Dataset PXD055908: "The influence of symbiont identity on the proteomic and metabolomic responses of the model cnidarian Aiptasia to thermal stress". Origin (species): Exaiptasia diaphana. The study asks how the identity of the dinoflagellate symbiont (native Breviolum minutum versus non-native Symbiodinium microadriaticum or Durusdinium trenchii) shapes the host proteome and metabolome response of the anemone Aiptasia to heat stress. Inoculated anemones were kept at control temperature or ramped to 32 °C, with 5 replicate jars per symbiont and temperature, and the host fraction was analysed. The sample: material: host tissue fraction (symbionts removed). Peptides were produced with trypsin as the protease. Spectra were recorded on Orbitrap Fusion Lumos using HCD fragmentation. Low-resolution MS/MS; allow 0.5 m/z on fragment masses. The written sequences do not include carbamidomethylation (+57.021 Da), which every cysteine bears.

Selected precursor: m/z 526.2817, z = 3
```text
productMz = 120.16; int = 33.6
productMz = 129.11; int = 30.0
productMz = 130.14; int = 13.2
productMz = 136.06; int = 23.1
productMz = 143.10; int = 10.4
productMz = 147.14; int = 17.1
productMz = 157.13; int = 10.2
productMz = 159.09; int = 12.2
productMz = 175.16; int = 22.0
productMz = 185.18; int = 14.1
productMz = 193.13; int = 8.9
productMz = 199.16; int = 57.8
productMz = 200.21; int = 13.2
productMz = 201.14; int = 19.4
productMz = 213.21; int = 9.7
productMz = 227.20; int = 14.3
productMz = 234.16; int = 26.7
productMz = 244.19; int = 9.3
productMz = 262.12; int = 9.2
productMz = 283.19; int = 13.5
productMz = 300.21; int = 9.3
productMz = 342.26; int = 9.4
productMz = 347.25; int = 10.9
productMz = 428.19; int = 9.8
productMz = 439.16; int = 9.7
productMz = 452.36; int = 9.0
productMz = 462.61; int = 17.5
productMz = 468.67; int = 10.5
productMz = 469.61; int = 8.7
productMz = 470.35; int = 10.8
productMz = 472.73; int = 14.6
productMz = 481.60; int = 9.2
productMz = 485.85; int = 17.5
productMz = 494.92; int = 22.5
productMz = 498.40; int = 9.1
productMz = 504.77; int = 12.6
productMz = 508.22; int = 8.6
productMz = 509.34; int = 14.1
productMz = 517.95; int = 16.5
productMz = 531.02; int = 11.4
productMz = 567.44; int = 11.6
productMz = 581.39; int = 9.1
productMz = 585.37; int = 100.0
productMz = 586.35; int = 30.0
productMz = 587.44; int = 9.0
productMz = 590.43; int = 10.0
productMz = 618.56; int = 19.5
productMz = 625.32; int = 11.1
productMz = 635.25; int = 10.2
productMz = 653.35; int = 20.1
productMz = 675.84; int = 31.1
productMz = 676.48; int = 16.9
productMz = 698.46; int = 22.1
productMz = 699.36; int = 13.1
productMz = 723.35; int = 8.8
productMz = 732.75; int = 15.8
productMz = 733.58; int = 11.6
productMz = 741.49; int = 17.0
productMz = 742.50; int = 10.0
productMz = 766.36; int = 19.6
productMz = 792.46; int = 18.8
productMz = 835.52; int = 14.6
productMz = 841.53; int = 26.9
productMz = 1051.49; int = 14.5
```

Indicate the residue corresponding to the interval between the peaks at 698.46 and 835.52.
gap=137.06; residue=histidine (H); residue mass=137.06

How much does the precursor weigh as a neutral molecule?
Mass (neutral) 1575.823 Da, computed as (m/z − 1.00728) × 3.

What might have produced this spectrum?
{"LLDAIDTHIPTPDR": "99%"}

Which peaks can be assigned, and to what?
y1 175.16 | y5 585.37 | y6 698.46 | y7 835.52 | y9 1051.49 | y11++ 618.56 | y12++ 675.84 | y13++ 732.75 | b2 227.20 | b3 342.26 | y1-H2O 157.13 | a2 199.16 | y5 isotope 586.35 | y6 isotope 699.36

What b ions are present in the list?
b2 and b3.